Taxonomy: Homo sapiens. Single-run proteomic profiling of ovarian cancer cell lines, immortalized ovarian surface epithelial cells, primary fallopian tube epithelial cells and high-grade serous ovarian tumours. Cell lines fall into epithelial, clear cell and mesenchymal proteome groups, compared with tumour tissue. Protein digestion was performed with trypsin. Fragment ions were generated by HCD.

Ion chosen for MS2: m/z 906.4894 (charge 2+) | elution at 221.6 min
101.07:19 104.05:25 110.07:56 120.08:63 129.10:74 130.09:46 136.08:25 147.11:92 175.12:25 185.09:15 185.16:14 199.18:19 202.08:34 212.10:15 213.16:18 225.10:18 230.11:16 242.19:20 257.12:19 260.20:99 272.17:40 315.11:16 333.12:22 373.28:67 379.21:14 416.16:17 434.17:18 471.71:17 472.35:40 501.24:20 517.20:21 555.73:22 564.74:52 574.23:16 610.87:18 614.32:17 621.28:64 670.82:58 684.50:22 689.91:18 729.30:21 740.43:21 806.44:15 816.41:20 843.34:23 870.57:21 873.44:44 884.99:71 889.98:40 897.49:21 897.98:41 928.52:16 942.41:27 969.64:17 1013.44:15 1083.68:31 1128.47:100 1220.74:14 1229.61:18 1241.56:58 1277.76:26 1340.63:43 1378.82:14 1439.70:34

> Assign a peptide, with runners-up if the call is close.
(+43.01)-GTMTTGHNVADLVVILK
Conf.: confident

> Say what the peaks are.
104.05 imm(M)
110.07 imm(H)
129.10 y1-18
130.09 y1-17
147.11 y1
185.16 int(LV-28)
202.08 b2
213.16 int(LV)
242.19 y2-18
260.20 y2
315.11 b3-18
333.12 b3
373.28 y3
416.16 b4-18
434.17 b4
471.71 b9^2
472.35 y4
517.20 b5-18
555.73 b11-18^2
564.74 b11^2
574.23 b6-18
610.87 y11^2
621.28 b12^2
670.82 b13^2
684.50 y6
689.91 y13^2
729.30 b7
740.43 y14^2
843.34 b8
870.57 y8
897.49 parent-18^2
897.98 parent-17^2
942.41 b9
969.64 y9
1013.44 b10
1083.68 y10
1128.47 b11
1220.74 y11
1241.56 b12
1277.76 y12
1340.63 b13
1439.70 b14